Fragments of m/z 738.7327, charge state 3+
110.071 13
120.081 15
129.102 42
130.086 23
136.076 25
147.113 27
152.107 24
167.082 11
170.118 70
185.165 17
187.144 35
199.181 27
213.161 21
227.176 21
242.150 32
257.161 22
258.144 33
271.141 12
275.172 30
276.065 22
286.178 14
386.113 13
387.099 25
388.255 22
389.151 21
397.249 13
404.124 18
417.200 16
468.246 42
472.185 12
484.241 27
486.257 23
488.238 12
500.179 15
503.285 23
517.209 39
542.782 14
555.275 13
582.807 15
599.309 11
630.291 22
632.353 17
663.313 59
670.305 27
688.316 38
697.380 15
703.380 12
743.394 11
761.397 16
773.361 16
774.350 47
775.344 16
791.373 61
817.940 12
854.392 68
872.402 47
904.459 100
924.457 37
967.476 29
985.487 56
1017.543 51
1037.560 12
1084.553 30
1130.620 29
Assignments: 147.113 is y1+ | 275.172 is y2+ | 388.255 is y3+ | 503.285 is y4+ | 663.313 is y5+ | 791.373 is y6+ | 904.459 is y7+ | 1017.543 is y8+ | 1130.620 is y9+ | 486.257 is b4+ | 688.316 is b6+ | 872.402 is b8+ | 985.487 is b9+ | 1084.553 is b10+ | 542.782 is b10++ | 129.102 is y1-H2O+ | 130.086 is y1-NH3+ | 257.161 is y2-H2O+ | 258.144 is y2-NH3+ | 773.361 is y6-H2O+ | 774.350 is y6-NH3+ | 468.246 is b4-H2O+ | 555.275 is b5-H2O+ | 670.305 is b6-H2O+ | 854.392 is b8-H2O+ | 967.476 is b9-H2O+ | 484.241 is b9-H2O++ | 185.165 is int IV-CO | 199.181 is int LL-CO | 213.161 is int IV | 227.176 is int LL | 242.150 is int LQ | 276.065 is int C(cam)D | 286.178 is int AK(hib) | 389.151 is int C(cam)DI | 397.249 is int PSIV | 404.124 is int QC(cam)D | 417.200 is int K(hib)SD | 488.238 is int AK(hib)SD | 517.209 is int LQC(cam)D
Putative IDs:
- EAAK(hib)SDPSIVLLLQC(cam)DIQK [0.30]
Observed mass: 2213.176 Da

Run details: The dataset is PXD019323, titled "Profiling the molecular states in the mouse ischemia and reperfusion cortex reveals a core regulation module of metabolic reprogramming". This sample is of Mus musculus origin. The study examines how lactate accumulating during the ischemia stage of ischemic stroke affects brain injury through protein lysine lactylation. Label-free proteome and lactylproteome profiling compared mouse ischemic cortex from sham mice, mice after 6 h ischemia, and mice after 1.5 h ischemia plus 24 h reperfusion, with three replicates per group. Brain tissue lysed in 8 M urea, reduced, alkylated, trypsin digested; lactylpeptides enriched with pan anti-lactyllysine antibody beads; nanoLC (EASY-nLC 1000, 15 cm C18) on Q Exactive Plus, DDA top 12. Proteolysis: trypsin. Instrument: Q Exactive Plus, HCD.